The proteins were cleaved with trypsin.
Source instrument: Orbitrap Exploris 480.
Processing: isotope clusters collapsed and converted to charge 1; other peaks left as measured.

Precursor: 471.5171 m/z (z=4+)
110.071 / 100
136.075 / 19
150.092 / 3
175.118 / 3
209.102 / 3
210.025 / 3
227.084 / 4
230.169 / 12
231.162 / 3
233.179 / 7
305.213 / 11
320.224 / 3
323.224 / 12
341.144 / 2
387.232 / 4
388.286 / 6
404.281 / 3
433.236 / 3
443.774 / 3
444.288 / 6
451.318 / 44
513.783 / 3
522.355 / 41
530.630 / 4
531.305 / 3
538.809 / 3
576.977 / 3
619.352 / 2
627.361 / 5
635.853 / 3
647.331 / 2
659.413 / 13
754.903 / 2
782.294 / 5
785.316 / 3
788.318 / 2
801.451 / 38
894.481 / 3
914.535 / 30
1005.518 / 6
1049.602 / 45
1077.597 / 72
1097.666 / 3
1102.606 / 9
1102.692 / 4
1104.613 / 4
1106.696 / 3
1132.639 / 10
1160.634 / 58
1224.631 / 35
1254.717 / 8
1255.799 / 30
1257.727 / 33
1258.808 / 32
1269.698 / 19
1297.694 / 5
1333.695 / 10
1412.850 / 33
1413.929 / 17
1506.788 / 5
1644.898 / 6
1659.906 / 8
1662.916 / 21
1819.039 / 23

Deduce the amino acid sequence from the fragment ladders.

Precursor record: m/z 471.5171 | charge 4+ | neutral mass 1882.039 Da.

Stepping through the y ions from the C-terminus, beginning from water plus a proton (19.018):
y1 451.318: +432.300 = K(+304.21)
y2 522.355: +71.037 = A
y3 659.413: +137.058 = H
Gap from the last y ion to MH+: 1223.63 = a gap that this step does not resolve

We read the b series from the N-terminus, starting from a proton (1.007):
b 801.451: +800.444 = a gap that this step does not resolve
b 914.535: +113.084 = L/I
b 1077.597: +163.062 = Y
b 1224.631: +147.034 = M(+15.99)
What remains between the final b ion and the whole peptide (MH+, less water)? 640.41 = a gap that this step does not resolve

Sequence with mass gaps: {800.444}LYM[+15.9949]HAK[+304.2071]. Any L could be I.

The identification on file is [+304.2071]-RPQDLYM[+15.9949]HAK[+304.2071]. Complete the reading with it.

- [+304.2071]-RPQD: calculated 800.447, observed 800.444
Calculated mass 1882.038 Da; observed 1882.039 Da.

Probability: 99%
Labelled peaks:
* 451.318 = y1+
* 522.355 = y2+
* 659.413 = y3+
* 231.162 = b1++
* 801.451 = b4+
* 914.535 = b5+
* 1077.597 = b6+
* 1224.631 = b7+
* 1160.634 = b7-CH4SO+
* 1297.694 = b8-CH4SO+
* 1049.602 = a6+
* 209.102 = internal HA
* 341.144 = internal PQD
* 110.071 = immonium H
* 136.075 = immonium Y
* 305.213 = intact tag